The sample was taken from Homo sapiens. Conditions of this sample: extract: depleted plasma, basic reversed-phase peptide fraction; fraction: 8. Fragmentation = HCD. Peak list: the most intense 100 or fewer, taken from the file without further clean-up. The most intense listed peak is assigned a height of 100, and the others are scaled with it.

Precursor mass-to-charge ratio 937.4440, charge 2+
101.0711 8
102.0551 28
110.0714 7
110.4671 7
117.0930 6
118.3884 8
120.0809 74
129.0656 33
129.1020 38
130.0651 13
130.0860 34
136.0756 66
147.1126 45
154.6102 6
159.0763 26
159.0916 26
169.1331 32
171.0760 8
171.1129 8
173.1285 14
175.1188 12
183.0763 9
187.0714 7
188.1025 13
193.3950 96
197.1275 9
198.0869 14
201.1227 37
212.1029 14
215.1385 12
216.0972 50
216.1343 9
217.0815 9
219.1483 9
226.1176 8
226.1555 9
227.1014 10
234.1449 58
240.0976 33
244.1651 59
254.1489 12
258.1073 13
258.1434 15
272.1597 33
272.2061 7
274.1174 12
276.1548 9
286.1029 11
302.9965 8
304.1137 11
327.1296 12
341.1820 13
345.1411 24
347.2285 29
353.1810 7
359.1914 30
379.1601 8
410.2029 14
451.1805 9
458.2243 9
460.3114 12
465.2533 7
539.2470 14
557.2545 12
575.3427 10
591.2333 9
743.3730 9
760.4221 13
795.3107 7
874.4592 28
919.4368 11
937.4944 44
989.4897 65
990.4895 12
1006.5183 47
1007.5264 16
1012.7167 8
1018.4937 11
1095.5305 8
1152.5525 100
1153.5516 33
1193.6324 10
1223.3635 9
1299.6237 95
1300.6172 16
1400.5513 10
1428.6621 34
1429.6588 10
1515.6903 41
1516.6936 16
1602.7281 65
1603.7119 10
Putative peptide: TGISSEFYDNANDLLSK
Match confidence: very high
Modified residues: none | Error: -0.4 ppm | Share of listed intensity explained: 60% | Cleavages seen: 14 of 16 | From protein: Complement component C8 alpha chain (C8A, P07357) | Order not shown by the fragments: T1-G2, A11-N12
Marked peaks: 102.0551: Imm-E, 120.0809: Imm-F, 129.1020: y1-H2O, 130.0860: y1-NH3, 136.0756: Imm-Y, 147.1126: y1, 159.0763: b2, 171.1129: internal GI, 173.1285: internal IS-CO, 201.1227: internal IS, 216.1343: y2-H2O, 217.0815: internal SE, 234.1449: y2, 244.1651: a3, 254.1489: b3-H2O, 258.1434: internal GIS, 272.1597: b3, 286.1029: internal SSE-H2O, 304.1137: internal SSE, 341.1820: b4-H2O, 347.2285: y3, 359.1914: b4, 451.1805: internal SSEF, 460.3114: y4, 557.2545: b6-H2O, 575.3427: y5, 760.4221: y7, 874.4592: y8, 989.4897: y9, 990.4895: y9 isotope, 1152.5525: y10, 1153.5516: y10 isotope, 1299.6237: y11, 1300.6172: y11 isotope, 1428.6621: y12, 1429.6588: y12 isotope, 1515.6903: y13, 1516.6936: y13 isotope, 1602.7281: y14